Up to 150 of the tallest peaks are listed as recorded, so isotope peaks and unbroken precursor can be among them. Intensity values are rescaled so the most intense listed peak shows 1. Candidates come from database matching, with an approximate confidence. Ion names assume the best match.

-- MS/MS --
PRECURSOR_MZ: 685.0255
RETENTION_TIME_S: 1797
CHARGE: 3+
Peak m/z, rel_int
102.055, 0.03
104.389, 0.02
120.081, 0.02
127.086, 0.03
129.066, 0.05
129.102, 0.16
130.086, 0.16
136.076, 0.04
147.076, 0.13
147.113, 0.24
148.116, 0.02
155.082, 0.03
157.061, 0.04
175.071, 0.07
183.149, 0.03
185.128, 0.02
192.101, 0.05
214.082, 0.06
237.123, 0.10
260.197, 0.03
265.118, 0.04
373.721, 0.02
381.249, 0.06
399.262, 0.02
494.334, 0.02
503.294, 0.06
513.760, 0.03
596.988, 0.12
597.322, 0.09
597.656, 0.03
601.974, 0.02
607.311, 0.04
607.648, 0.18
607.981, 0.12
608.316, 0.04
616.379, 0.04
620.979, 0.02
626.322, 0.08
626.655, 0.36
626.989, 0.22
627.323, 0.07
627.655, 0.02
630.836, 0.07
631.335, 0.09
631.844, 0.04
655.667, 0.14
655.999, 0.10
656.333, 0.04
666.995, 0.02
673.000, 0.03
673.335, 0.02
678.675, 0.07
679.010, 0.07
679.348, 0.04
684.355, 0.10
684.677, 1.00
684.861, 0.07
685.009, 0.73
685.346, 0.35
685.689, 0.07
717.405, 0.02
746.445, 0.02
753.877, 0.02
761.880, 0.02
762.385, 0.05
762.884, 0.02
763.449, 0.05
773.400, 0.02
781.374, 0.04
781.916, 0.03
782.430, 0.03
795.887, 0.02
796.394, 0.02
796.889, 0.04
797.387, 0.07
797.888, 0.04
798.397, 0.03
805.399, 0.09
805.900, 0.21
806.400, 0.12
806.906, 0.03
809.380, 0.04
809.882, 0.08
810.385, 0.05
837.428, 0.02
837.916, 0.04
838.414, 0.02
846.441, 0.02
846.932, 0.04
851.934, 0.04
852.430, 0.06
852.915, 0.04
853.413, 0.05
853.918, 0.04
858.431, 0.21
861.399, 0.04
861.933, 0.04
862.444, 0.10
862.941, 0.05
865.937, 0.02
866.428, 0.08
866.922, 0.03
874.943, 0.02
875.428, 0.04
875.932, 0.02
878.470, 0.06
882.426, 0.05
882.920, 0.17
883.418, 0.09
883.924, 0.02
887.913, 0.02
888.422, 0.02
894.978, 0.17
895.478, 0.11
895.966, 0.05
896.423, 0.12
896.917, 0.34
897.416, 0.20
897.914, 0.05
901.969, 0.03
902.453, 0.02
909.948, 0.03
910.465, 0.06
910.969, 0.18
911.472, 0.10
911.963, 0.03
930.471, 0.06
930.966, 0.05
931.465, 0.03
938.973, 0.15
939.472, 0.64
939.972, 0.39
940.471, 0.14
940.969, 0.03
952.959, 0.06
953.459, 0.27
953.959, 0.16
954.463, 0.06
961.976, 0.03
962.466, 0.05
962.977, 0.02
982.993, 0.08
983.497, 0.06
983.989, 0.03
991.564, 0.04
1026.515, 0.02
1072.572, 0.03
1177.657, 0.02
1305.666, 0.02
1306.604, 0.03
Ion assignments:
ion	m/z
immonium E	102.055
immonium F	120.081
y1-H2O	129.102
y1-NH3	130.086
immonium Y	136.076
y1	147.113
y1 M+1	148.116
a2	237.123
b2	265.118
y4	503.294
y15+++	596.988
y15+++ M+1	597.322
y15+++ M+2	597.656
y5	616.379
y12++	717.405
y6	763.449
y13++	781.916
y14++	846.441
y7	878.470
y15++	894.978
y15++ M+1	895.478
y8	991.564
y10	1177.657
Proposed sequence: YTPEEKQSVLDFIAERK, 0.99
Formula: C92H145N23O30 | Calculated monoisotopic mass: 2052.0528 Da | Bonds covered: 11 of 16 | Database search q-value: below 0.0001 | Protein: Transposase IS3/IS911 family protein (Amuc_0127, B2ULS7) | Position in protein: 13-29 | Protein's organism: Akkermansia muciniphila | Order taken from the database: Y1-T2, K6-Q7, S8-V9, A14-R16

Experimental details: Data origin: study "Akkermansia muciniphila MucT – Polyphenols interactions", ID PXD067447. The sample was taken from Akkermansia muciniphila ATCC BAA-835. Recorded for this sample: strain: MucT (ATCC BAA-835); material: cells; medium: basal medium; treatment: vehicle control; time: 21 h. The protease used was trypsin. Measured on Orbitrap Exploris 480 (HCD).